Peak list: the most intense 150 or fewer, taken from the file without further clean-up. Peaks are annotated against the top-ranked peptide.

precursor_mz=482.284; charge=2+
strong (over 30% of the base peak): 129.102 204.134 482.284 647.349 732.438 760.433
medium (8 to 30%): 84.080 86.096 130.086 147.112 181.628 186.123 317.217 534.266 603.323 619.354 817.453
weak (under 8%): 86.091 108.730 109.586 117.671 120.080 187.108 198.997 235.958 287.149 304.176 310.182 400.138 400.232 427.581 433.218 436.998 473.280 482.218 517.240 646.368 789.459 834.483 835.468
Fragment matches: parent^2 = 482.284; y2 = 204.134; b5 = 647.349; y1-18 = 129.102; b6 = 760.433; a6 = 732.438; imm L/I = 86.096; imm K-17 = 84.080; y1 = 147.112; b7 = 817.453; a5 = 619.354; y1-17 = 130.086; y2-18 = 186.123; b4 = 534.266; y3 = 317.217; imm F = 120.080; y2-17 = 187.108; a7 = 789.459; b2-17 = 287.149; b2 = 304.176; b4-17 = 517.240; b3 = 433.218; parent-18^2 = 473.280
Proposed peptide: FRETLLGK [almost certain, 99%]
Calculated monoisotopic mass: 962.5549 Da; Taxon: Arabidopsis thaliana

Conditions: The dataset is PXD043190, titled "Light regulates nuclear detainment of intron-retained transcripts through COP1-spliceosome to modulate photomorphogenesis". organism=Arabidopsis thaliana. Conditions of this sample: genotype: DCS2 overexpression (YFP tag); treatment: immunoprecipitation bait DCS2 (YFP tag). The protease used was trypsin. Mass spectrometer Orbitrap Fusion, fragmentation HCD.